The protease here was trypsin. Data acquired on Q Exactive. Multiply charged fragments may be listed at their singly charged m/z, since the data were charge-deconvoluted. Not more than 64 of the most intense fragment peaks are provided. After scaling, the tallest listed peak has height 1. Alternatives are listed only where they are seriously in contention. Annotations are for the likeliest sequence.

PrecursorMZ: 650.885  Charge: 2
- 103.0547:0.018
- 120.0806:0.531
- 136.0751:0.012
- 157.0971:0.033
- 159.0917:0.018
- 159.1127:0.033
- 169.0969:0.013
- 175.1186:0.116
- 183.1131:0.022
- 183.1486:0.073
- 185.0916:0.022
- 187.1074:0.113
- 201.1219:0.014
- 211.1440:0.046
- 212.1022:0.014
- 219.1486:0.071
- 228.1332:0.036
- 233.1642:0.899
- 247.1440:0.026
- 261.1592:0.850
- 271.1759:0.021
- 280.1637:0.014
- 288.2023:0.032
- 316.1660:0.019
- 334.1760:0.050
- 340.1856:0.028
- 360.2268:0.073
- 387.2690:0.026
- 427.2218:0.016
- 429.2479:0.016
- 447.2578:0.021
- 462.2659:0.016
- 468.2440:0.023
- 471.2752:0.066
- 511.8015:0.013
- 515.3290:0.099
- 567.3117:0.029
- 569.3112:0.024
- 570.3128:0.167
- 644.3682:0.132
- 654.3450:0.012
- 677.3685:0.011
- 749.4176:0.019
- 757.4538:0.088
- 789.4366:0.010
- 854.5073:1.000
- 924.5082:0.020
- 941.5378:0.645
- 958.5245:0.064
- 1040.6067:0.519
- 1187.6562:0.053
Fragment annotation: y7 at 854.5073 | a2 at 233.1642 | b2 at 261.1592 | y8 at 941.5378 | immonium F at 120.0806 | y9 at 1040.6067 | y5 at 644.3682 | y1 at 175.1186 | int VS at 187.1074 | y4 at 515.3290 | y6 at 757.4538 | int PL-CO at 183.1486 | b3 at 360.2268 | int FV-CO at 219.1486 | y8^2 at 471.2752 | int FVS at 334.1760 | int PL at 211.1440 | int QV at 228.1332 | int VS-CO at 159.1127 | int SP-CO at 157.0971 | y2 at 288.2023 | int PLEQV at 567.3117 | int PLE at 340.1856 | int FV at 247.1440 | y3 at 387.2690 | int PLEQ at 468.2440 | int SP at 185.0916 | y2-NH3 at 271.1759 | b4 at 447.2578 | y8-NH3 at 924.5082 | int FVS-H2O at 316.1660 | y8-H2O^2 at 462.2659 | b4-H2O at 429.2479 | int VS-H2O at 169.0969 | y9-H2O^2 at 511.8015
Rank 1: IFVSPLEQVIR, near certain, 99%
Molecular formula: C61H101N15O16
Matched intensity: 92%
Backbone bonds with an ion: 9 of 10
Precursor neutral mass: 1299.755 Da